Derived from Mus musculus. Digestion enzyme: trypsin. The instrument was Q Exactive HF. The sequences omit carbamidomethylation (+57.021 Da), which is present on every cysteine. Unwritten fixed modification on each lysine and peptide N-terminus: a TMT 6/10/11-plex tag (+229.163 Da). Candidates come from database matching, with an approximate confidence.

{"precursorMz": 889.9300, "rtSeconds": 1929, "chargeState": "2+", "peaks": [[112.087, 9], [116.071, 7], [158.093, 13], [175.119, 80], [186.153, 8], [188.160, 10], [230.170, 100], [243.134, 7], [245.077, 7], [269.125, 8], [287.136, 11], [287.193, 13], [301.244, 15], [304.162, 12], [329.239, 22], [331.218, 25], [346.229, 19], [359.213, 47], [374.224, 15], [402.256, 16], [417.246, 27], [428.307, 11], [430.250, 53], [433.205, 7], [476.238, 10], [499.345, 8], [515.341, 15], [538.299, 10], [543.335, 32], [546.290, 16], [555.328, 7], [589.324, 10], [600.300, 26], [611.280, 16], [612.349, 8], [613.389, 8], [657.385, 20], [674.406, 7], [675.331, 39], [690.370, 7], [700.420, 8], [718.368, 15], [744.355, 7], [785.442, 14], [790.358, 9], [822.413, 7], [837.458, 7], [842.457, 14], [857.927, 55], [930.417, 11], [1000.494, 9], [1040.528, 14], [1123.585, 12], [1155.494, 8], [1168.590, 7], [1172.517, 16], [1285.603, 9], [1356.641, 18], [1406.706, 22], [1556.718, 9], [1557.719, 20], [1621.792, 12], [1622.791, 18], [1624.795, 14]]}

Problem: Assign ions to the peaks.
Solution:
175.12,y1 +R
304.16,y2 +E
417.25,y3 +L
546.29,y4 +E
675.33,y5 +E
790.36,y6 +D
359.21,b1 +E
430.25,b2 +A
543.34,b3 +I
785.44,b5 +NQ
842.46,b6 +G
158.09,y1-NH3
287.14,y2-NH3
930.42,y8-CH4SO
1172.52,y10-CH4SO
1285.60,y11-CH4SO
1356.64,y12-CH4SO
1040.53,b8-CH4SO
331.22,a1
402.26,a2
515.34,a3
857.93,prec-CH4SO²⁺
112.09,immonium R-NH3
230.17,cleaved tag

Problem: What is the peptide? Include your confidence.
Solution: EAINQGM(ox)DEELER - 99%

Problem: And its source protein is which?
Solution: Pyruvate dehydrogenase E1 component subunit beta, mitochondrial (Pdhb, Q9D051), residues 37 to 49.

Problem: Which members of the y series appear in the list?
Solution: y1, y2, y3, y4, y5 and y6.

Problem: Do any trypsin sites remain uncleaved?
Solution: No missed cleavages.